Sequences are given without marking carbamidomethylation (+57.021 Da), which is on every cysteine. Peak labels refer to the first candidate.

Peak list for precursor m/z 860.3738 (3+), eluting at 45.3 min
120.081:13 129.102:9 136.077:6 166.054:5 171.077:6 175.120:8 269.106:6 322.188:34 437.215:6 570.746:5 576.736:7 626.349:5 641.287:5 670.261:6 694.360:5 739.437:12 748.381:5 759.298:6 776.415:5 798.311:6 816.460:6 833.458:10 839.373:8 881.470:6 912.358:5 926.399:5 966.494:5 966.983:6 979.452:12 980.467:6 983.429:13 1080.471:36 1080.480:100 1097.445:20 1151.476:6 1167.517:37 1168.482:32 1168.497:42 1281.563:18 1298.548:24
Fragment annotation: 175.120 = y1+, 322.188 = y2+, 437.215 = y3+, 839.373 = y6+, 926.399 = y7+, 983.429 = y8+, 1080.480 = y9+, 1167.517 = y10+, 1298.548 = y11+, 269.106 = b2+, 670.261 = b7+, 798.311 = b8+, 912.358 = b10+, 1097.445 = b12+, 1168.482 = b13+, 1281.563 = b14+, 641.287 = b14++, 120.081 = imm F
Matches: {"MHTGAGDQGGGQALMSPGSCLEDFR": "99%"}
Modifications: only the fixed ones
Elemental formula: C104H163N33O38S3
Calculated monoisotopic mass: 2578.0999 Da
Precursor mass error: -0.1 ppm
From protein: Collagen alpha-4(IV) chain (COL4A4, P53420)
Protein positions: 1603-1627
Organism: Homo sapiens
Measured neutral mass: 2578.100 Da
Termini: one end was not made by the enzyme
Order not fixed by the main ion series: M1-H2, T3-D7, G11-Q12, C20-E22

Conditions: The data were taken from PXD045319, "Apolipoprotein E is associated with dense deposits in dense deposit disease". Taxonomy: Homo sapiens. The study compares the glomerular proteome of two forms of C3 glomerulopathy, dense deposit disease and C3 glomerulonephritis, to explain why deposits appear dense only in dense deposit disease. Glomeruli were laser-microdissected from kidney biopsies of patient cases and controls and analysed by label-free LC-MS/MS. The proteins had been digested by trypsin.